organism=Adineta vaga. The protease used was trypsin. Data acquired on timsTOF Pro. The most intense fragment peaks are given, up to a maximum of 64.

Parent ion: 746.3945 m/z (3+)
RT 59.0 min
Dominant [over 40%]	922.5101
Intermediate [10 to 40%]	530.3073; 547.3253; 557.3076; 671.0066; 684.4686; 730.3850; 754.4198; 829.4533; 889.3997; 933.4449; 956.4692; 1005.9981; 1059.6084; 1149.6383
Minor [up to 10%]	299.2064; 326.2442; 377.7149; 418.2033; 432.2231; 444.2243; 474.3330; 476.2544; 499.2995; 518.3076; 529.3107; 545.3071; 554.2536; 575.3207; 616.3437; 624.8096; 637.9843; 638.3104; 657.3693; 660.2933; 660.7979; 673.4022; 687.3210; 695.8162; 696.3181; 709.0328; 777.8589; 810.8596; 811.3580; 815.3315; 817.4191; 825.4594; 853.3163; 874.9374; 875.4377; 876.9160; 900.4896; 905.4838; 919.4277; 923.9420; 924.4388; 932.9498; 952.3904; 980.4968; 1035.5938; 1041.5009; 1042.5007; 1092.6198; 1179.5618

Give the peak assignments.
1005.9981 = y17^2+, 956.4692 = y16^2+, 684.4686 = y6, 530.3073 = y9^2+, 1059.6084 = y9, 671.0066 = y17^3+, 638.3104 = b11^2+, 932.9498 = b16^2+, 924.4388 = b16-NH3^2+, 817.4191 = y14^2+, 326.2442 = b3, 474.3330 = y4, 696.3181 = b12^2+ isotope, 695.8162 = b12^2+, 923.9420 = b16-H2O^2+, 980.4968 = b17-H2O^2+, 637.9843 = y16^3+, 874.9374 = y15^2+, 1041.5009 = b9, 687.3210 = b12-NH3^2+

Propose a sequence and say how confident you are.
IIVYDHNADHPDYPITILK
Conf.: 99%